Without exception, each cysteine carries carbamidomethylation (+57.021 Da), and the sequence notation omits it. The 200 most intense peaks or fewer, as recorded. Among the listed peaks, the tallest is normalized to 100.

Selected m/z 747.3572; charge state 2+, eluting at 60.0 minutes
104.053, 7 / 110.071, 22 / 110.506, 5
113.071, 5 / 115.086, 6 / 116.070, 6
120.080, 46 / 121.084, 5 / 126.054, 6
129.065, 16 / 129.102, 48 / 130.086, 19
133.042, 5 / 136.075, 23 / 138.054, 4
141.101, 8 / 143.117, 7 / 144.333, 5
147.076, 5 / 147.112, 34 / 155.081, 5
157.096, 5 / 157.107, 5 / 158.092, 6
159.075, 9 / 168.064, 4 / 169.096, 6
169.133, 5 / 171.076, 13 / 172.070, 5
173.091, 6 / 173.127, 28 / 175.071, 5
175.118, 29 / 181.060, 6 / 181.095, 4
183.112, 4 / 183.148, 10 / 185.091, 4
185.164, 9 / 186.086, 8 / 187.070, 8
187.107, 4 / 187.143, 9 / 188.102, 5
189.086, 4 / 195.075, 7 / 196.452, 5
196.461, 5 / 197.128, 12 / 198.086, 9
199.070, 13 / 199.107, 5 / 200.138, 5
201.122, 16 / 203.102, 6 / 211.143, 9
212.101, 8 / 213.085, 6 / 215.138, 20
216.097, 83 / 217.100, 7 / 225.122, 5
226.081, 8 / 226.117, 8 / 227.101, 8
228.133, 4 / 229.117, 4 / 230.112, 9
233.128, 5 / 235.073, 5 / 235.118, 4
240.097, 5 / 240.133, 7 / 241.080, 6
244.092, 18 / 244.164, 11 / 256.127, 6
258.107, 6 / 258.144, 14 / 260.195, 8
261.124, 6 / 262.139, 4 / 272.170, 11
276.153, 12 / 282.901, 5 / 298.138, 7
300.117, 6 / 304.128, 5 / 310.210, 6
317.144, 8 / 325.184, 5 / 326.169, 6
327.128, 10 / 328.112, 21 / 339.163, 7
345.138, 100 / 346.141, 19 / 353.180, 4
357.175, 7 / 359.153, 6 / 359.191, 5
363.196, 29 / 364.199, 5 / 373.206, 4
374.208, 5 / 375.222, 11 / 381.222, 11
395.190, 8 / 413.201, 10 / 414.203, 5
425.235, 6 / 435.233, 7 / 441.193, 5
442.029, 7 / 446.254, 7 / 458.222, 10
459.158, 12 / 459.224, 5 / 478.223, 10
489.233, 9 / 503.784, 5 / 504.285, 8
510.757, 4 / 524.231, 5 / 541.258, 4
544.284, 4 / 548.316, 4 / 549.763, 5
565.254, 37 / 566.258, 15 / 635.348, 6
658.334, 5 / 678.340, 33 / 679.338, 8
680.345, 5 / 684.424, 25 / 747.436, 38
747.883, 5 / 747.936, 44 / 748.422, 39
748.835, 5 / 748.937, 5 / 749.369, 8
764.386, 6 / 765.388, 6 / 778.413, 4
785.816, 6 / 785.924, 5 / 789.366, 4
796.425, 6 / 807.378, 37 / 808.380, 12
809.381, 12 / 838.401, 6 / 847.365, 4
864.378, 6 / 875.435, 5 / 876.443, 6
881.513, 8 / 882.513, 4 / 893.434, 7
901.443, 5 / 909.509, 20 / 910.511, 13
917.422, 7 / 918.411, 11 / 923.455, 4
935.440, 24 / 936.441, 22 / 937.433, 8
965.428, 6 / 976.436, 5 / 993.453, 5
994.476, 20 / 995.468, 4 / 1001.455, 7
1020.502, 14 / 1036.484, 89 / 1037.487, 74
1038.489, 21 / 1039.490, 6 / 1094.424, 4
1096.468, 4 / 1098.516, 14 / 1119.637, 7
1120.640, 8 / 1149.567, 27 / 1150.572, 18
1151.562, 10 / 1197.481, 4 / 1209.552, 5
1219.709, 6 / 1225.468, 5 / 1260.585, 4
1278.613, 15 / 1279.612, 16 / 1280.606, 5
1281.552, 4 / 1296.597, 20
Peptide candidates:
1. TNEITQEISDSTR (very strong)
Chemical formula: C59H100N18O27
Monoisotopic mass: 1492.7005 Da
Explained intensity: 47%
Cleavages seen: 10 of 12
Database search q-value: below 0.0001
From protein: Mitogen-activated protein kinase kinase kinase kinase (MAP4K3, A0A671WZI9)
Position in protein: 869-881
Taxon: Sparus aurata
Measured neutral mass: 1492.700 Da
Residues whose order the peaks leave open: T1-N2, S11-T12
Interpreted peaks: 175.12 y1 | 363.20 y3 | 478.22 y4 | 565.25 y5 | 678.34 y6 | 807.38 y7 | 935.44 y8 | 1036.48 y9 | 1149.57 y10 | 1278.61 y11 | 216.10 b2 | 345.14 b3 | 458.22 b4 | 157.11 y1-H2O | 158.09 y1-NH3 | 789.37 y7-H2O | 395.19 y7-H2O++ | 917.42 y8-H2O | 918.41 y8-NH3 | 198.09 b2-H2O | 199.07 b2-NH3 | 327.13 b3-H2O | 328.11 b3-NH3 | 441.19 b4-NH3 | 541.26 b5-H2O | 188.10 a2 | 317.14 a3 | 171.08 int ST-H2O | 173.13 int IS-CO | 183.11 int IS-H2O | 187.14 int IT-CO | 189.09 int ST | 197.13 int IT-H2O | 201.12 int IS | 212.10 int TQ-H2O | 215.14 int IT | 226.08 int NE-H2O | 230.11 int TQ | 240.10 int QE-H2O | 244.09 int NE | 258.11 int QE | 339.16 int NEI-H2O | 357.18 int NEI | 359.15 int TQE | 217.10 b2 13C | 346.14 b3 13C | 364.20 y3 13C | 459.22 b4 13C | 566.26 y5 13C | 679.34 y6 13C | 680.35 y6 13C2 | 808.38 y7 13C | 809.38 y7 13C2 | 936.44 y8 13C | 1037.49 y9 13C | 1038.49 y9 13C2 | 1039.49 y9 13C3 | 1150.57 y10 13C | 1279.61 y11 13C | 1280.61 y11 13C2

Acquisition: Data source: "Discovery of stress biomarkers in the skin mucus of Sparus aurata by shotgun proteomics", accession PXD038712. Species: Sparus aurata. Recorded for this sample: material: skin mucus; treatment: hypoxia. Proteins were subjected to digestion with trypsin. What were the spectra measured on? Q Exactive.